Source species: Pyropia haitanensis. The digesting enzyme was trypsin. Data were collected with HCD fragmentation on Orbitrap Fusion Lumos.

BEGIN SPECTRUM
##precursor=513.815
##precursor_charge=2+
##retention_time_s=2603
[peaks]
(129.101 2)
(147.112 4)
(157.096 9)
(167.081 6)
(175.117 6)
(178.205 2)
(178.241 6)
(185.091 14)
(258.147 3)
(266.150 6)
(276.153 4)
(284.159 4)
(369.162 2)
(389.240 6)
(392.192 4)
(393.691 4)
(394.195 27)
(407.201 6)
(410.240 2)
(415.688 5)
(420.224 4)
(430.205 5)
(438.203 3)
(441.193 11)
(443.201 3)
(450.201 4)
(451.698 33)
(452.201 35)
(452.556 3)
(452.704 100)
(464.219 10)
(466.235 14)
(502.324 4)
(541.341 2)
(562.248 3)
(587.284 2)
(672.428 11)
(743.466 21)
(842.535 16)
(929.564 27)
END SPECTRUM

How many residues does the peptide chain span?
Number of residues: 10.

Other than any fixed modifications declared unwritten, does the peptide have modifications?
The answer is no.

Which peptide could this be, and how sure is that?
PSVAGLLLEK
Confidence: confident, 99%

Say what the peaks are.
- 147.112: y1
- 276.153: y2
- 389.240: y3
- 502.324: y4
- 672.428: y6
- 743.466: y7
- 842.535: y8
- 929.564: y9
- 185.091: b2
- 284.159: b3
- 129.101: y1-H2O
- 258.147: y2-H2O
- 167.081: b2-H2O
- 266.150: b3-H2O
- 157.096: a2

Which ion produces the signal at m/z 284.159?
The signal at m/z 284.159 is annotated b3: the first 3 residues (PSV), charge 1+.

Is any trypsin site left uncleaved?
None present.

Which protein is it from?
Uncharacterized protein (I4F81_012714, A0ACC3CK45, Pyropia yezoensis), residues 225 to 234; the same sequence is also encoded elsewhere (other genes: 1).